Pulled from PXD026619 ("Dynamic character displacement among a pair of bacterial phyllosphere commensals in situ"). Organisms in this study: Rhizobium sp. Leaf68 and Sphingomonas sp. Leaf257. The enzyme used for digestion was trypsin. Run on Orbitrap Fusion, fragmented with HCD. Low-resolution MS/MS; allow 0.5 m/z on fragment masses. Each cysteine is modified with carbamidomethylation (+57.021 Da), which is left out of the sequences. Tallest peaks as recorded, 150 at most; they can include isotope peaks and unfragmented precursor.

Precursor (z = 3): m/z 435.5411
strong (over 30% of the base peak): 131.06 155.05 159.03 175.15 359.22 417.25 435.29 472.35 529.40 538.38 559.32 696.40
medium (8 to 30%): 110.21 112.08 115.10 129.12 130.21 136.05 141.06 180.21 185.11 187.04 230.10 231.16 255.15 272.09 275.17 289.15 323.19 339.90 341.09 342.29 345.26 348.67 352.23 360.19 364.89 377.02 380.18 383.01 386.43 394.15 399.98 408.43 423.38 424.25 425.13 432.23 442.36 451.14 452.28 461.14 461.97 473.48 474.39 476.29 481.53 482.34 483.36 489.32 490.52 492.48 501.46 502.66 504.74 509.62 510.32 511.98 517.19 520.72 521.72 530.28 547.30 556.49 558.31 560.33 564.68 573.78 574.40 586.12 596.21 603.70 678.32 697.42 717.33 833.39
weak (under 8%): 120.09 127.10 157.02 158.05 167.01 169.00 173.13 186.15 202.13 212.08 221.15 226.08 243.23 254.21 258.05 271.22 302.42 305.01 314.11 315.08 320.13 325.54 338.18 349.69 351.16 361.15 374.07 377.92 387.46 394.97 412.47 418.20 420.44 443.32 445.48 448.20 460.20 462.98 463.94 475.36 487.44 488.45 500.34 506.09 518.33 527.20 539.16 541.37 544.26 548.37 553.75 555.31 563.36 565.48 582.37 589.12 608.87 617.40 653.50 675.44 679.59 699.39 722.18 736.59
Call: (carb)-DAGGQHHSIPSR, very likely
Elemental formula: C52H81N21O19
Precursor error: -0.2 ppm
Cleavages seen: 8 of 11
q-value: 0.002
Residues whose order the peaks leave open: Q5-H6, P10-S11
What each peak is:
131.06  a1
159.03  b1
175.15  y1
202.13  a2
212.08  b2-H2O
230.10  b2
348.67  y6++ or b10+++
359.22  y3
360.19  y3 iso1
417.25  y7++ or b8++
472.35  y4
481.53  y8++
538.38  y10++
541.37  y5-H2O
559.32  y5
560.33  y5 iso1
573.78  y11++
696.40  y6
697.42  y6 iso1
833.39  b8 or y7